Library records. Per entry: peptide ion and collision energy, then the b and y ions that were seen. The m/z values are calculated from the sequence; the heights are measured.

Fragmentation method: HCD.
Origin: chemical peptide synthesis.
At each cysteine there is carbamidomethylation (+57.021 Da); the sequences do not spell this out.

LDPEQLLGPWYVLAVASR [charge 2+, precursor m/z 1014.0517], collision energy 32
175.119 6 y1
229.118 2 b2
262.151 3 y2
326.171 6 b3
333.188 9 y3
432.257 5 y4
455.214 2 b4
503.294 7 y5
581.324 6 y10++
583.272 10 b5
616.378 7 y6
696.356 11 b6
715.446 6 y7
809.440 4 b7
866.462 2 b8
878.509 6 y8
1064.589 2 y9
1161.641 44 y10
1218.663 100 y11
1331.747 41 y12
1444.831 15 y13
1572.890 4 y14
1701.932 1 y15

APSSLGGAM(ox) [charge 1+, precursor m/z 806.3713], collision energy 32
166.053 100 y1
169.097 39 b2
237.090 54 y2
256.129 26 b3
294.112 35 y3
343.161 59 b4
351.133 99 y4
456.245 63 b5
464.217 51 y5
513.267 30 b6
551.249 27 y6
570.288 55 b7
638.281 8 y7
641.325 66 b8
735.334 46 y8

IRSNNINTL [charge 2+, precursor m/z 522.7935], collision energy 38
132.102 10 y1
233.150 19 y2
270.192 5 b2
293.159 8 b5++
349.701 1 b6++
471.267 12 b4
585.310 100 b5
698.394 24 b6
812.437 35 b7
913.485 2 b8

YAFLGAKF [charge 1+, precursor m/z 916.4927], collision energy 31
235.108 69 b2
294.181 59 y2
365.218 15 y3
382.176 100 b3
422.240 55 y4
535.324 37 y5
552.282 20 b5
623.319 16 b6
682.392 30 y6
751.414 8 b7

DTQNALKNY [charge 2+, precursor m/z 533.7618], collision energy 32
182.081 61 y1
217.082 50 b2
296.124 49 y2
345.140 15 b3
386.203 6 b7++
424.219 100 y3
459.183 21 b4
530.221 80 b5
537.303 46 y4
643.305 22 b6
722.383 47 y6
850.442 11 y7
885.442 22 b8

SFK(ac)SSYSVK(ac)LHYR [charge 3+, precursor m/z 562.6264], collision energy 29
175.119 19 y1
235.108 20 b2
238.124 7 y3++
294.666 8 y4++
338.182 43 y2
379.719 18 y5++
405.213 22 b3
415.190 3 b7++
429.253 14 y6++
472.769 25 y7++
475.241 69 y3
492.245 5 b4
554.301 24 y8++
579.277 3 b5
588.325 74 y4
597.817 38 y9++
641.333 64 y10++
742.341 3 b6
758.431 100 y5
829.373 2 b7
857.499 34 y6
944.531 63 y7
1098.547 1 b9
1107.595 15 y8
1194.627 13 y9
1281.659 11 y10

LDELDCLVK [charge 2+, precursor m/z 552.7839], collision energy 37
147.113 44 y1
229.118 100 b2
246.181 37 y2
358.161 40 b3
359.265 21 y3
471.245 3 b4
519.296 52 y4
586.272 3 b5
634.323 63 y5
746.303 11 b6
747.407 49 y6
876.450 54 y7
991.477 66 y8

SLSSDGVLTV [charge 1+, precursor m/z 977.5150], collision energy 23
201.123 2 b2
219.134 3 y2
288.155 2 b3
332.218 5 y3
431.286 2 y4
488.308 7 y5
490.214 9 b5
547.236 12 b6
603.335 6 y6
646.304 100 b7
690.367 11 y7
759.388 79 b8
777.399 18 y8
860.436 59 b9

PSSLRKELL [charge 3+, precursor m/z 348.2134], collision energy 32
132.102 100 y1
185.092 19 b2
245.186 20 y2
271.158 5 b5++
272.124 5 b3
329.716 3 y5++
335.206 9 b6++
399.727 31 b7++
429.774 16 y7++
456.269 6 b8++
473.290 45 y8++
502.324 4 y4
541.309 6 b5
658.425 16 y5
669.404 9 b6
771.509 16 y6
798.447 15 b7
858.541 7 y7